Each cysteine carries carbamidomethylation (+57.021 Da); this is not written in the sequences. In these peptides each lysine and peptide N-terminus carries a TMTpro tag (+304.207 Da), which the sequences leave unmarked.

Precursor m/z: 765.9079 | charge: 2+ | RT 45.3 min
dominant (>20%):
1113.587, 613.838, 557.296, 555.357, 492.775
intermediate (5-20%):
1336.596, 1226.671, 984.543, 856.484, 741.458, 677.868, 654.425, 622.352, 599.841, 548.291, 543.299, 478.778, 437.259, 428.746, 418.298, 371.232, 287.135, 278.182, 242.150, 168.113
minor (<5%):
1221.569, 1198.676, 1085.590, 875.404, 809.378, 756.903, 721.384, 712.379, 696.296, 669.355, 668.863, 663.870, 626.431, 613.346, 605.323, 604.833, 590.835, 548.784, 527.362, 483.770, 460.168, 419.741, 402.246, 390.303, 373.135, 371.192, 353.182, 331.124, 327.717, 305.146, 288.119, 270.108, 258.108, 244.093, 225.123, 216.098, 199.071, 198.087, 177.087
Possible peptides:
1. IHVSDQELQSA [confident]
Precursor mass error: +0.1 ppm
Protein match: Ubiquitin-like modifier-activating enzyme 1 (Uba1, Q02053)
Residues: 807-817
Taxon: Mus musculus
Neutral mass: 1529.801 Da
Order not fixed by the main ion series: none
Fragment annotation:
* 177.087 = y2
* 305.146 = y3
* 418.298 = b1
* 555.357 = b2
* 654.425 = b3
* 741.458 = b4
* 856.484 = b5
* 428.746 = b5²⁺
* 984.543 = b6
* 492.775 = b6²⁺
* 1113.587 = b7
* 557.296 = b7²⁺
* 1226.671 = b8
* 613.838 = b8²⁺
* 677.868 = b9²⁺
* 721.384 = b10²⁺
* 287.135 = y3-H2O
* 288.119 = y3-NH3
* 419.741 = b5-H2O²⁺
* 483.770 = b6-H2O²⁺
* 548.291 = b7-H2O²⁺
* 548.784 = b7-NH3²⁺
* 604.833 = b8-H2O²⁺
* 605.323 = b8-NH3²⁺
* 668.863 = b9-H2O²⁺
* 669.355 = b9-NH3²⁺
* 712.379 = b10-H2O²⁺
* 390.303 = a1
* 527.362 = a2
* 626.431 = a3
* 1085.590 = a7
* 1198.676 = a8
* 756.903 = p-H2O²⁺
* 198.087 = QS-H2O internal
* 216.098 = QS internal
* 242.150 = LQ internal
* 244.093 = DQ internal
* 258.108 = QE internal
* 331.124 = SDQ internal
* 353.182 = QEL-H2O internal
* 371.192 = QEL internal
* 373.135 = DQE internal
* 460.168 = SDQE internal

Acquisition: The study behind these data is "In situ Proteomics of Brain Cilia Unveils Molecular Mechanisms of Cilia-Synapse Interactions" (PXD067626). The sample originates from Mus musculus. The sample: extract: streptavidin-enriched biotinylated proteins; fraction: fraction 2. Proteins were proteolysed with trypsin. The peptide ions were fragmented by HCD.